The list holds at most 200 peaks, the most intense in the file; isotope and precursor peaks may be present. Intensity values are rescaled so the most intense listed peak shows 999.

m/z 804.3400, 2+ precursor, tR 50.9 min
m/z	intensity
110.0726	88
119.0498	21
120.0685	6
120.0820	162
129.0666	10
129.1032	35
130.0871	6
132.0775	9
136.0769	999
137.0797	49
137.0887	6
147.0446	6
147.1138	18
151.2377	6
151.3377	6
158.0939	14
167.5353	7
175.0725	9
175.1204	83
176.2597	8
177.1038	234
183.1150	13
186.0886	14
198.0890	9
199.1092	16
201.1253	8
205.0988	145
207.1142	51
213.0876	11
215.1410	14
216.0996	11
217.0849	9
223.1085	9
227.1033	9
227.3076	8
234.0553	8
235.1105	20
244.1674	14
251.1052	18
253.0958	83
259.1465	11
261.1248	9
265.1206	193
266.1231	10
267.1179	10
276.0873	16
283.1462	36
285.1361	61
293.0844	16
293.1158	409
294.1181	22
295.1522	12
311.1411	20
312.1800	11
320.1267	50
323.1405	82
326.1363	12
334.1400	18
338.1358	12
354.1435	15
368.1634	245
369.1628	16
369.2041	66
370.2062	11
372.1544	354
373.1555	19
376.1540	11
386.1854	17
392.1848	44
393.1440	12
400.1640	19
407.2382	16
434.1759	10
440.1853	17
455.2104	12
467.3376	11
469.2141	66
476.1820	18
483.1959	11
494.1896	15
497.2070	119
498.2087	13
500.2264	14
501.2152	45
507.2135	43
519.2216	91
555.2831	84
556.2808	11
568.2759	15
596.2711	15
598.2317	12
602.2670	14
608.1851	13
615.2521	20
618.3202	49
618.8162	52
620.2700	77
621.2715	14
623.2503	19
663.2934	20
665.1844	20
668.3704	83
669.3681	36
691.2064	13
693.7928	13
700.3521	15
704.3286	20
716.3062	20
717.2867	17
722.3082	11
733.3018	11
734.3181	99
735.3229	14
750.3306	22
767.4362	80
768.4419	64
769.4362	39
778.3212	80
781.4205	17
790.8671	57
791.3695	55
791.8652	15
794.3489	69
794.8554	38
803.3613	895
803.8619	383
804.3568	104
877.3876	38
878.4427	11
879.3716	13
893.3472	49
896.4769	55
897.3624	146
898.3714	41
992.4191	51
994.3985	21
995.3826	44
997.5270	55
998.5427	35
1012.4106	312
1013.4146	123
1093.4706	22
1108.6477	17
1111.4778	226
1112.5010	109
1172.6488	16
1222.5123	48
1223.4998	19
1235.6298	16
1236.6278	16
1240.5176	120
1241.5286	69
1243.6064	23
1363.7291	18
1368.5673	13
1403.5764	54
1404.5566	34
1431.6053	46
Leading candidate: GFYEVDYNTFHDT
P(correct): 0.99
Formula: C74H94N16O25
Calculated mass: 1606.6576 Da
Mass error: +4.9 ppm
Cleavages seen: 9 of 12
Protein's organism: Homo sapiens
Measured neutral mass: 1606.665 Da
Peak annotations: 110.0726 imm H; 120.0685 y1; 120.0820 imm F; 136.0769 imm Y; 137.0797 imm Y iso1; 177.1038 a2; 198.0890 internal-NT-H2O; 205.0988 b2; 216.0996 internal-NT; 217.0849 y2-H2O; 253.0958 internal-HD; 265.1206 internal-YE-CO; 266.1231 internal-YE-CO iso1; 283.1462 internal-FY-CO; 285.1361 internal-FH; 293.1158 internal-YE; 294.1181 internal-YE iso1; 311.1411 internal-FY; 354.1435 y3-H2O; 368.1634 b3; 372.1544 y3; 373.1555 y3 iso1; 386.1854 internal-TFH; 392.1848 internal-YEV; 393.1440 internal-DYN; 400.1640 internal-FHD; 440.1853 y7-H2O++; 469.2141 a4; 494.1896 internal-DYNT; 497.2070 b4; 498.2087 b4 iso1; 500.2264 internal-NTFH; 501.2152 y4-H2O; 507.2135 internal-YEVD; 519.2216 y4; 596.2711 b5; 602.2670 y5-H2O; 620.2700 y5; 621.2715 y5 iso1; 693.7928 y11-NH3++; 716.3062 y6-H2O; 717.2867 y6-NH3; 734.3181 y6; 735.3229 y6 iso1; 879.3716 y7-H2O; 994.3985 y8-H2O; 995.3826 y8-NH3; 1012.4106 y8; 1013.4146 y8 iso1; 1093.4706 y9-H2O; 1111.4778 y9; 1222.5123 y10-H2O; 1223.4998 y10-NH3; 1240.5176 y10; 1241.5286 y10 iso1; 1403.5764 y11

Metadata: The sample analysed here came from Homo sapiens. Fragmentation was done with HCD.